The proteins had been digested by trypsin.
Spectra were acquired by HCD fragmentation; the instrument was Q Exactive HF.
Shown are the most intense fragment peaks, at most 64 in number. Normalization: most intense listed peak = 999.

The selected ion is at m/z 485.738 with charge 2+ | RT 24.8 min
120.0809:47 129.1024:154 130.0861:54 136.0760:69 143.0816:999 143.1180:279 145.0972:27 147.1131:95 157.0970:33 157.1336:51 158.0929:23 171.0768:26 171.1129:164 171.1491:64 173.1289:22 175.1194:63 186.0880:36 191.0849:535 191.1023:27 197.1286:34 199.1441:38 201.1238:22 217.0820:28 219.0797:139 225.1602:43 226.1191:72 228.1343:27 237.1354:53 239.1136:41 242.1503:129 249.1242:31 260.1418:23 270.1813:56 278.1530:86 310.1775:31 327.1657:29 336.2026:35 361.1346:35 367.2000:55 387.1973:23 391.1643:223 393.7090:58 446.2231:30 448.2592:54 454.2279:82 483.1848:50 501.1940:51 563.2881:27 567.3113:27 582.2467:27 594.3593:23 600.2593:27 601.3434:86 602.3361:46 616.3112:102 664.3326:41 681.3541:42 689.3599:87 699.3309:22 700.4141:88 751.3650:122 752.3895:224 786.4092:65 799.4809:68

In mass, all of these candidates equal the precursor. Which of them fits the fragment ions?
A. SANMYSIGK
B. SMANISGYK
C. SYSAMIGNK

Result: B, SMANISGYK. Matched b and y ions by option: 2 for A, 8 for B and 1 for C.

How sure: 99%
Annotation:
147.1131: y1
310.1775: y2
367.2000: y3
454.2279: y4
567.3113: y5
681.3541: y6
752.3895: y7
219.0797: b2
129.1024: y1-H2O
130.0861: y1-NH3
664.3326: y6-NH3
191.0849: a2
136.0760: imm Y